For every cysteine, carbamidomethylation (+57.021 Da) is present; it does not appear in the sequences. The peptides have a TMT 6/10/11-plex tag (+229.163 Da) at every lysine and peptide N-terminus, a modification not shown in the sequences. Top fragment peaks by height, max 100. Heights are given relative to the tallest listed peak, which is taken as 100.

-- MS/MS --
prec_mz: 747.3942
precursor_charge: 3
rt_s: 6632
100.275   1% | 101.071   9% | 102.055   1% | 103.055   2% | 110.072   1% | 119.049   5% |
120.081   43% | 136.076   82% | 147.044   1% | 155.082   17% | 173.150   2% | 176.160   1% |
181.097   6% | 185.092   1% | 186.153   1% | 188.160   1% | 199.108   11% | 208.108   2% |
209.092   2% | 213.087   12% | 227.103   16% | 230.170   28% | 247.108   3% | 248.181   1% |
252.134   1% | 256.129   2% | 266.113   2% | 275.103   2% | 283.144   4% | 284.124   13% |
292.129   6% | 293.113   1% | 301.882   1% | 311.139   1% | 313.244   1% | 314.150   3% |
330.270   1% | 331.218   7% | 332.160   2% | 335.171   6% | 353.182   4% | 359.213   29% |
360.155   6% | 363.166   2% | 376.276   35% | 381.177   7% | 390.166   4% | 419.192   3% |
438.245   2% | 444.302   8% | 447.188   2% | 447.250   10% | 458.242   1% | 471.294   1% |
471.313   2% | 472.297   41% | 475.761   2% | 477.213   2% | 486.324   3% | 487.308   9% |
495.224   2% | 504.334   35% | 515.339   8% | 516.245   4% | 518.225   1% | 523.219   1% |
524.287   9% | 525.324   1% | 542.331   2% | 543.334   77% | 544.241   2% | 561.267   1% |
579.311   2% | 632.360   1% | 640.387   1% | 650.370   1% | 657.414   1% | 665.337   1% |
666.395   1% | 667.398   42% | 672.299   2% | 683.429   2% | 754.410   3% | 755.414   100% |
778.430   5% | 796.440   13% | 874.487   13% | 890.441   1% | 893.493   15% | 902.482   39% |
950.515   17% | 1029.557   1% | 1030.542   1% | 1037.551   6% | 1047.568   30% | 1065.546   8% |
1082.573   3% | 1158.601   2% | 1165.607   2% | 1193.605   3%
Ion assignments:
y1+ +K 376.276
y2+ +Q 504.334
y3+ +Y 667.398
y4+ +E 796.440
y5+ +P 893.493
y5++ 447.250
y6+ +G 950.515
y6++ 475.761
y7+ +P 1047.568
y7++ 524.287
b1+ +E 359.213
b2+ +L 472.297
b3+ +A 543.334
b4+ +P 640.387
b5+ +D 755.414
b6+ +F 902.482
b7+ +Y 1065.546
b8+ +Q 1193.605
y2-H2O+ 486.324
y2-NH3+ 487.308
y3-NH3+ 650.370
y4-H2O+ 778.430
y5-H2O++ 438.245
y7-H2O+ 1029.557
y7-NH3+ 1030.542
y8-NH3+ 1158.601
y8-H2O++ 579.311
b3-H2O+ 525.324
a1+ 331.218
a2+ 444.302
a3+ 515.339
a6+ 874.487
a7+ 1037.551
a8+ 1165.607
PG internal 155.082
PD-CO internal 185.092
PE-CO internal 199.108
PE-H2O internal 209.092
PD internal 213.087
PE internal 227.103
PGP internal 252.134
EY-H2O internal 275.103
FY-CO internal 283.144
APD internal 284.124
YQ internal 292.129
EY internal 293.113
FY internal 311.139
PDF internal 360.155
PGPE internal 381.177
PEY internal 390.166
GPEY internal 447.188
PEYQ internal 518.225
PDFY internal 523.219
PGPEY internal 544.241
PGPEYQ internal 672.299
immonium Q 101.071
immonium E 102.055
immonium F 120.081
immonium Y 136.076
cleaved tag 230.170
Call: ELAPDFYQPGPEYQK (99%)
Mods: only the fixed ones; Formula: C99[13C]8H156N20[15N]2O30; Error: +1.8 ppm; Explained intensity: 91%; Taxon: Mus musculus; Neutral mass: 2239.161 Da; Order not fixed by the main ion series: none

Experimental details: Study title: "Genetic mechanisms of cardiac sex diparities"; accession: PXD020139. The biological source of the sample is Mus musculus. Conditions of this sample: material: heart; mixed conditions: sexes and strains or genotypes in one TMT set; fraction: 3. The protease here was trypsin. Spectra were acquired by HCD fragmentation; the instrument was Q Exactive HF.